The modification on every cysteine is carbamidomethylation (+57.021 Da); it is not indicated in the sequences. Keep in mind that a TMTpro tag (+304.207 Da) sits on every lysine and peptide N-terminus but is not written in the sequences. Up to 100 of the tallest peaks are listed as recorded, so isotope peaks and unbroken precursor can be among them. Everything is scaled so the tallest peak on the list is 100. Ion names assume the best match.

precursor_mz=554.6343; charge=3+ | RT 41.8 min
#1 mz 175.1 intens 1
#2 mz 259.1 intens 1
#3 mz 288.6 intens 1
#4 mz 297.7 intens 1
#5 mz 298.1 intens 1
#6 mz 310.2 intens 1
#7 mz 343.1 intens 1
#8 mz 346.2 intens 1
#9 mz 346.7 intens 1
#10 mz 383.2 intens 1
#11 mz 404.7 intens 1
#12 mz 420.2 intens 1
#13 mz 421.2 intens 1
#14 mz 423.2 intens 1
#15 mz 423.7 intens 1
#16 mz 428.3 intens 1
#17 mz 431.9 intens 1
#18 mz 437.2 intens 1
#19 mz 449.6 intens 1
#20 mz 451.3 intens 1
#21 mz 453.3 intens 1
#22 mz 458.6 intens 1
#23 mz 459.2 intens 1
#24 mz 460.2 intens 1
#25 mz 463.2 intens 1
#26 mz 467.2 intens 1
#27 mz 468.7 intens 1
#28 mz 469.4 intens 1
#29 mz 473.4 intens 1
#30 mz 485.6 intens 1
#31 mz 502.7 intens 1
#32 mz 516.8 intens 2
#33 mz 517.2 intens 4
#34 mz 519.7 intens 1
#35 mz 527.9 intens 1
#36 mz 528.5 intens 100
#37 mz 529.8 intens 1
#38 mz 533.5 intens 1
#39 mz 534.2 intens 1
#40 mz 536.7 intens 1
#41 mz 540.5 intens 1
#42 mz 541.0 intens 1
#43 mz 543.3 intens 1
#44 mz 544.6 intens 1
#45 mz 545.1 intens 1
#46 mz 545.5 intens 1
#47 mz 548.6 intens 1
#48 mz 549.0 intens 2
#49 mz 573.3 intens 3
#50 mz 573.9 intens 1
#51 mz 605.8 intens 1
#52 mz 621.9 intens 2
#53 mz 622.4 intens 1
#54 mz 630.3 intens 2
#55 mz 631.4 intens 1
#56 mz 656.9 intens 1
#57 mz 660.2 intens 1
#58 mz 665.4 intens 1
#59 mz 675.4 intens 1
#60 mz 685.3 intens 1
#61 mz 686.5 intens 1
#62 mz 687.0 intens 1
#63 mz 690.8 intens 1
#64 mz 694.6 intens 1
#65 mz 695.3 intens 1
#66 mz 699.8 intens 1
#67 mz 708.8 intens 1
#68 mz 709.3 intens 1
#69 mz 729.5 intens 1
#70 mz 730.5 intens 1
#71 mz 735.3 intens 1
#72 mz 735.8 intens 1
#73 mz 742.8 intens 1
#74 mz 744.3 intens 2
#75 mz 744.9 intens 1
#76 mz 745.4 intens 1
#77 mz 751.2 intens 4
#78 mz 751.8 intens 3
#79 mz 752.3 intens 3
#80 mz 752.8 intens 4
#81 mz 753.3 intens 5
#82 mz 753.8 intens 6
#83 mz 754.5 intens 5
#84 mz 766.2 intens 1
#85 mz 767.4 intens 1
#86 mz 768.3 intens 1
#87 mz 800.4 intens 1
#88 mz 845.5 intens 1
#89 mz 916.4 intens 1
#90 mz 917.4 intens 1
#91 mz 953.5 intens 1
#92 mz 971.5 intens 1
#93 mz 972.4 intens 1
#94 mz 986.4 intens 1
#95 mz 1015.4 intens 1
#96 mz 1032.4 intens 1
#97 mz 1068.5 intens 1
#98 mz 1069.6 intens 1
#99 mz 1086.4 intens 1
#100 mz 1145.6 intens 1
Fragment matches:
517.2 y5
573.3 b8^2
Matches:
#1 DRDGNAVLPSSAR - probable
Modified residues: only the fixed ones; Calculated mass: 1660.8817 Da; Precursor error: -0.4 ppm; Matched intensity: 4%; Protein match: Peptidase M14 domain-containing protein (KY5_2482, A0A291Q6T9); Location: 614-626; Protein's organism: Streptomyces formicae; Precursor neutral mass: 1660.881 Da; Residues whose order the peaks leave open: D1-L8, P9-R13

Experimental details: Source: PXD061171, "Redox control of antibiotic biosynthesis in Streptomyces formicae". The sample comes from Streptomyces formicae. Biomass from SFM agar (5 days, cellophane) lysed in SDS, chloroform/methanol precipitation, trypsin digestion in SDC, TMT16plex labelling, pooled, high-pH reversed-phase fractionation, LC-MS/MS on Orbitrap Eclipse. Experimental condition: material: whole-cell biomass; medium: SFM agar; time: 5 days growth. Enzyme: trypsin. Fragmentation was carried out by CID, with Orbitrap Eclipse as the instrument. Fragment masses are of low resolution, good to about 0.5 m/z.